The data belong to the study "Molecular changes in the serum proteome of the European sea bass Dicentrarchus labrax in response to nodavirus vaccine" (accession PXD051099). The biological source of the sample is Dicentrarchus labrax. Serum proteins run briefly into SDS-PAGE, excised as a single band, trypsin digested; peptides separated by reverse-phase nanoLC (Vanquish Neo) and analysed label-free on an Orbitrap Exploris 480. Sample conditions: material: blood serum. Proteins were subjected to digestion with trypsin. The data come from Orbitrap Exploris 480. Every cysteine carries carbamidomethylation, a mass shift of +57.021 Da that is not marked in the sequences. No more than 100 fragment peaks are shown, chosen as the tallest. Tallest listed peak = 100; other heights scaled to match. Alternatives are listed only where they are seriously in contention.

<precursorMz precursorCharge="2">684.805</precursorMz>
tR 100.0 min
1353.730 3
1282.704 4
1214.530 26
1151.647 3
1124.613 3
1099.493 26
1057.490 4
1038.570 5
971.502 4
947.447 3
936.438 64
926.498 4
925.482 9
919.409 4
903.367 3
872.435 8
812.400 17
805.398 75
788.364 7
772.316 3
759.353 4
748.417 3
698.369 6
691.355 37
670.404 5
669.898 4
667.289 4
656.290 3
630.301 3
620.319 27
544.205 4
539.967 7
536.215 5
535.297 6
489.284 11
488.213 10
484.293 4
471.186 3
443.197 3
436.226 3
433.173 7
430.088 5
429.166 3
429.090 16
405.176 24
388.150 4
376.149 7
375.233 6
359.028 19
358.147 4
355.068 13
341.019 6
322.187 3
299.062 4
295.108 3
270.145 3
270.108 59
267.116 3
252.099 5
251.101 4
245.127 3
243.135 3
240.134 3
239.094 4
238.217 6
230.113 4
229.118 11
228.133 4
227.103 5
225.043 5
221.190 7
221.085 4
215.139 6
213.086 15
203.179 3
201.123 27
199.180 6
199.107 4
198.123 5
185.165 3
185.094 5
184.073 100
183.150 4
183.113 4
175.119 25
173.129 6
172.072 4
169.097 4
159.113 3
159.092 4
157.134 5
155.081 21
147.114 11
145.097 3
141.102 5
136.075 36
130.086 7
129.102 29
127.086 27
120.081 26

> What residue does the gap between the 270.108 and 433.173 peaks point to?
Peak-to-peak difference 163.065; matches tyrosine (Y), residue mass 163.063.

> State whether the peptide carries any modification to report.
No, none to report.

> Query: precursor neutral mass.
The calculation (m/z − 1.00728) × 2 returns 1367.595 Da.

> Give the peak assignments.
m/z 175.119: y1
m/z 375.233: y3
m/z 620.319: y5
m/z 691.355: y6
m/z 805.398: y7
m/z 936.438: y8
m/z 1099.493: y9
m/z 1214.530: y10
m/z 656.290: y11++
m/z 155.081: b2
m/z 270.108: b3
m/z 433.173: b4
m/z 788.364: y7-NH3
m/z 919.409: y8-NH3
m/z 252.099: b3-H2O
m/z 127.086: a2
m/z 405.176: a4
m/z 173.129: internal SL-CO
m/z 183.113: internal SL-H2O
m/z 185.094: internal PD-CO
m/z 201.123: internal SL
m/z 213.086: internal PD
m/z 376.149: internal PDY
m/z 136.075: Y immonium

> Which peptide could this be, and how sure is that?
GPDYMNAMNSLR, probability 99%